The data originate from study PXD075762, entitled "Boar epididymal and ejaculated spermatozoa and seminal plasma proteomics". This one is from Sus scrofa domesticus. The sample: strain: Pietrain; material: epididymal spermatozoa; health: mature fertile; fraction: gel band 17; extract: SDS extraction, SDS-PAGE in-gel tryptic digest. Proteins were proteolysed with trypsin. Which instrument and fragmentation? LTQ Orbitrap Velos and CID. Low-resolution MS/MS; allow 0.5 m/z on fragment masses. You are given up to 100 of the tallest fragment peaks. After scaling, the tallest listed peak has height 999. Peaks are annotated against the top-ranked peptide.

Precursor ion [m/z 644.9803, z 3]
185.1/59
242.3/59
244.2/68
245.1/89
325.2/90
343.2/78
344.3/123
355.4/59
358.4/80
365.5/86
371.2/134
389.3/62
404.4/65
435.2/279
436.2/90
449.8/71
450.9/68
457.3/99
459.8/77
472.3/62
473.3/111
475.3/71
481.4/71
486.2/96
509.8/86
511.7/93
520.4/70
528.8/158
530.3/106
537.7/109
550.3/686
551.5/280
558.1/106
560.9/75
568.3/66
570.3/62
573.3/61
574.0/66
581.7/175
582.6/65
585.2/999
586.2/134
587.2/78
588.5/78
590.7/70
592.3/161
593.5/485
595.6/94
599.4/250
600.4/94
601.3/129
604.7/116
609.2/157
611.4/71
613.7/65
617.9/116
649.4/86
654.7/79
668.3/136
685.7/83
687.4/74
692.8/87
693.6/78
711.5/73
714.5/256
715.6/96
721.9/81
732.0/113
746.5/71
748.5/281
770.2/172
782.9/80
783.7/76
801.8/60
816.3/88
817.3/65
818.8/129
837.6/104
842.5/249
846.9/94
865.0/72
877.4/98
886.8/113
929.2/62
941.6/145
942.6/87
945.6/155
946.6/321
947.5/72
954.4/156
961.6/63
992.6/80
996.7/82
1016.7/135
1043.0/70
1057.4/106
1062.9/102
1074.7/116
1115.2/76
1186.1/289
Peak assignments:
b2 242.3
a3 343.2
b3 371.2
y3 435.2
y3 isotope 436.2
b4 472.3
b9++ 528.8
y4 550.3
y4 isotope 551.5
b10++ 593.5
y5 649.4
b12++ 692.8
b6 714.5
b6 isotope 715.6
y6 748.5
b7 842.5
y14++ 846.9
y7 877.4
b8 941.6
b8 isotope 942.6
y8 992.6
Likeliest peptide: LQQ(deam)TQNQVDEVVDIM(ox)R
Confidence: 40%
Also possible: LQQTQN(deam)QVDEVVDIM(ox)R, 25%; LQ(deam)QTQNQVDEVVDIM(ox)R, 20%; LQQTQ(deam)NQVDEVVDIM(ox)R, 5%
These differ only in where the modification sits.